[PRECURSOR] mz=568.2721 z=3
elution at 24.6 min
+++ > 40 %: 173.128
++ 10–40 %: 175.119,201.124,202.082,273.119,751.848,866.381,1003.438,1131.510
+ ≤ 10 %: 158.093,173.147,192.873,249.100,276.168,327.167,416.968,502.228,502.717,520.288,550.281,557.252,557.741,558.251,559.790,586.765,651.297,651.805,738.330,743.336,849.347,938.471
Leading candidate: TVSNAVQHQCDTIMR
Confidence: 99%
Calculated monoisotopic mass: 1701.7927 Da; Mass error: +1.1 ppm; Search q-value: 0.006; Observed mass: 1701.794 Da; Residues whose order the peaks leave open: T1-V2, S3-N4, A5-V6, C10-D11, T12-M14
Annotated peaks: {"y1-NH3": 158.093, "a2": 173.128, "y1": 175.119, "b2": 201.124, "int SN": 202.082, "int SNA": 273.119, "y8²⁺": 502.228, "y4": 520.288, "y9-H2O²⁺": 557.252, "y9-NH3²⁺": 557.741, "y11²⁺": 651.297, "y6": 738.330, "y13-NH3²⁺": 743.336, "y13²⁺": 751.848, "y7-NH3": 849.347, "y7": 866.381, "y8": 1003.438, "y9": 1131.510}

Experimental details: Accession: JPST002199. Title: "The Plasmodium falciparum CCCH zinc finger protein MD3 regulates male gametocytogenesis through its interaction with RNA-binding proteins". The study asks how the CCCH zinc finger protein MD3 controls male gametocyte development in Plasmodium falciparum. Proximity labelling (BioID) of MD3 in gametocytes, followed by mass spectrometry of the biotinylated proteins, was used to map its interaction network. The peptides come from proteins digested with trypsin. The experiment used HCD for fragmentation.